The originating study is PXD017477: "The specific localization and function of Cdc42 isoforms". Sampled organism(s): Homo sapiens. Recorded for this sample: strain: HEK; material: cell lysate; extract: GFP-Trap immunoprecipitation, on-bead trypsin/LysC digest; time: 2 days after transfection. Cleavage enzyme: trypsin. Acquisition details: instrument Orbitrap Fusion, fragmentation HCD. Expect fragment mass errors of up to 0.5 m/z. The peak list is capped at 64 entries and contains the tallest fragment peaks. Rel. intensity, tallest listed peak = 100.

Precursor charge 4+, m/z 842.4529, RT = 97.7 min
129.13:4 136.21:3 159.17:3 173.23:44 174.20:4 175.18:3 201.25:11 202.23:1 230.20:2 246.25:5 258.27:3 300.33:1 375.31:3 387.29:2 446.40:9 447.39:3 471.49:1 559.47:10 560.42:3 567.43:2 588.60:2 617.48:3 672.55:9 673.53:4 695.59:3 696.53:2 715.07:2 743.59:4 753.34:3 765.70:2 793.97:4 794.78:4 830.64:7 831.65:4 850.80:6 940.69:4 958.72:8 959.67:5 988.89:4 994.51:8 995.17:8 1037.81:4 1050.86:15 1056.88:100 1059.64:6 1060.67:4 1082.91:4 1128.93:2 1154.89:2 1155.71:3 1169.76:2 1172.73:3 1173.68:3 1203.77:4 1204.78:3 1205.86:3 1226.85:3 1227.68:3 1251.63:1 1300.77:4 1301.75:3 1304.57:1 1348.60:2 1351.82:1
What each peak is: y2 at 246.25; y3 at 375.31; y4 at 446.40; y5 at 559.47; y6 at 672.55; y7 at 743.59; y8 at 830.64; y10 at 1059.64; y11 at 1172.73; y12 at 1300.77; y16(2+) at 850.80; y20(2+) at 1082.91; y27(3+) at 994.51; b2 at 201.25; b3 at 258.27; b4 at 387.29; b11 at 1203.77; y9-H2O at 940.69; a2 at 173.23; imm Y at 136.21; y4+i at 447.39; y5+i at 560.42; y6+i at 673.53; y8+i at 831.65; y10+i at 1060.67; b11+i at 1204.78; y12+i at 1301.75
Peptide: SIGEYDVLRGIFTSEIGTKQITQSALLAEAR
Confidence: 99%
Modified residues: none | Molecular formula: C148H244N40O49 | Monoisotopic mass: 3365.7831 Da | Share of listed intensity explained: 44% | Backbone bonds with an ion: 15 of 30 | Source protein: DNA-dependent protein kinase catalytic subunit (PRKDC, P78527) | Observed mass: 3365.782 Da